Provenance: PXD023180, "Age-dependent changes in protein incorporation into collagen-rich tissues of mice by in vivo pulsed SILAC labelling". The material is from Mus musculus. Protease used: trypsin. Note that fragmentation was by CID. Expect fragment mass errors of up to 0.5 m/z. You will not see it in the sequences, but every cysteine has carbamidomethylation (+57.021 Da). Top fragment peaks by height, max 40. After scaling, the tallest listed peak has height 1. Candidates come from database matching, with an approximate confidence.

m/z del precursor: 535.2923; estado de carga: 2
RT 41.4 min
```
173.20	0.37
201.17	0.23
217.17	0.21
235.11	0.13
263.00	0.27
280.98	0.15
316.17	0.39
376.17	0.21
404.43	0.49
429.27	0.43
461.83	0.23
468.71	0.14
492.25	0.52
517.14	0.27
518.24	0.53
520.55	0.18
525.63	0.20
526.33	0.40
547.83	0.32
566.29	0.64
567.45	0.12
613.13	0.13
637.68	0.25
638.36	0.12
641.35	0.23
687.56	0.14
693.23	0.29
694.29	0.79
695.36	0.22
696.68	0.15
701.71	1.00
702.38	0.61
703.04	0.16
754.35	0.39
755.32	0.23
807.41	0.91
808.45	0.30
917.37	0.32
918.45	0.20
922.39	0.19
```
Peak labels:
  235.11 a2
  263.00 b2
  316.17 y2
  376.17 b3
  404.43 y6++
  429.27 y3
  461.83 y7++
  526.33 precursor-H2O++
  566.29 y4
  567.45 y4 M+1
  641.35 b5
  694.29 y5
  695.36 y5 M+1
  754.35 b6
  755.32 b6 M+1
  807.41 y6
  808.45 y6 M+1
  917.37 b7
  918.45 b7 M+1
  922.39 y7
Possible peptides:
- FDIQHIYK(+6.02)	very strong
Modifications: a heavy SILAC label on K8; Molecular formula: C45[13C]6H74N12O13; Precursor error: +0.1 ppm; Share of listed intensity explained: 54%; Source protein: Ribonuclease 2B (Rnase2b, O35292); Taxon: Mus musculus